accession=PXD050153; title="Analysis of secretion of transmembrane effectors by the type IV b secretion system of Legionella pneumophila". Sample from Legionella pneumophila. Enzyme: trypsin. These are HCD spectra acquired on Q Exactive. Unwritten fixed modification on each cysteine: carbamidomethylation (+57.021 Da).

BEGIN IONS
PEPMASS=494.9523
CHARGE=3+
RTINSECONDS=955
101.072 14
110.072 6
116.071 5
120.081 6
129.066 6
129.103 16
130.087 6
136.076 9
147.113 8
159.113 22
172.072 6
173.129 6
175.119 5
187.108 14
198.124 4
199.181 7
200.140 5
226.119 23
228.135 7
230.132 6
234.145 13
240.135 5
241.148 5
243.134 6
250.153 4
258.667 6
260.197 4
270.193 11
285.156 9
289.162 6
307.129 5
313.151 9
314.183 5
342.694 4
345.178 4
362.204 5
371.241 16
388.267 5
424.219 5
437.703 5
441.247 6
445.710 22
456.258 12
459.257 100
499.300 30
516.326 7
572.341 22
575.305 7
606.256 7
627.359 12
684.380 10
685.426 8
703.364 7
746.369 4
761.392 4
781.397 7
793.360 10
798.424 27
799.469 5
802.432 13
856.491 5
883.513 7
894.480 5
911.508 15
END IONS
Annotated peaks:
m/z 147.11: y1+
m/z 234.15: y2+
m/z 362.20: y3+
m/z 459.26: y4+
m/z 230.13: y4++
m/z 572.34: y5+
m/z 685.43: y6+
m/z 799.47: y7+
m/z 856.49: y8+
m/z 270.19: b2+
m/z 371.24: b3+
m/z 499.30: b4+
m/z 250.15: b4++
m/z 627.36: b5+
m/z 314.18: b5++
m/z 684.38: b6+
m/z 342.69: b6++
m/z 798.42: b7+
m/z 911.51: b8+
m/z 456.26: b8++
m/z 129.10: y1-H2O+
m/z 130.09: y1-NH3+
m/z 345.18: y3-NH3+
m/z 441.25: y4-H2O+
m/z 241.15: b4-H2O++
m/z 781.40: b7-NH3+
m/z 894.48: b8-NH3+
m/z 883.51: a8+
m/z 172.07: internal-GN
m/z 198.12: internal-PQ-CO
m/z 200.14: internal-NL-CO
m/z 226.12: internal-PQ
m/z 228.14: internal-NL
m/z 285.16: internal-GNL
m/z 313.15: internal-PQS
m/z 101.07: immonium Q
Candidate: RITQQGNLLPQSK (firm)
Mods: none
Elemental formula: C63H111N21O20
Error: +2.5 ppm
Bonds covered: 11 of 12
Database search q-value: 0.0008
Observed mass: 1481.835 Da
Order taken from the database: R1-I2